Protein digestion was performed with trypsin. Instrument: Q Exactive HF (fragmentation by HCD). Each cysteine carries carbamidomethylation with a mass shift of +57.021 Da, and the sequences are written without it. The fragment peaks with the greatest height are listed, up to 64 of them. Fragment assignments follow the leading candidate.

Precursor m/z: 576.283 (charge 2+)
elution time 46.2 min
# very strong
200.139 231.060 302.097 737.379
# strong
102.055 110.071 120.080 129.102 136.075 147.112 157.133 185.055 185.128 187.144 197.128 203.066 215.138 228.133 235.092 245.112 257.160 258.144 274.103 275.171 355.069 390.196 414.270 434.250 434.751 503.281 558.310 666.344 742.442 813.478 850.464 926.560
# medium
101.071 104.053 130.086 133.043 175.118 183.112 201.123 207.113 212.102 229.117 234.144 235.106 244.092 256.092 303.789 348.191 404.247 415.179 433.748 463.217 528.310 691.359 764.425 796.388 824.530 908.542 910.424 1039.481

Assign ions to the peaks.
302.097: b3, 231.060: b2, 737.379: y6, 258.144: y2-NH3, 666.344: y5, 136.075: immonium Y, 147.112: y1, 203.066: a2, 129.102: y1-H2O, 275.171: y2, 503.281: y4, 390.196: y3, 185.128: internal AL, 257.160: y2-H2O, 850.464: y7, 157.133: internal AL-CO, 274.103: a3, 229.117: internal LD, 201.123: internal LD-CO, 244.092: internal DQ, 101.071: immonium Q, 207.113: internal AY-CO, 130.086: y1-NH3, 463.217: internal AYLD, 235.106: internal AY, 415.179: b4, 348.191: internal LAY

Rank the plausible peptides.
DDALAYLDQK
Confidence: firm, 99%

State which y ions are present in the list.
y1, y2, y3, y4, y5, y6 and y7.

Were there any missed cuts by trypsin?
No site was missed.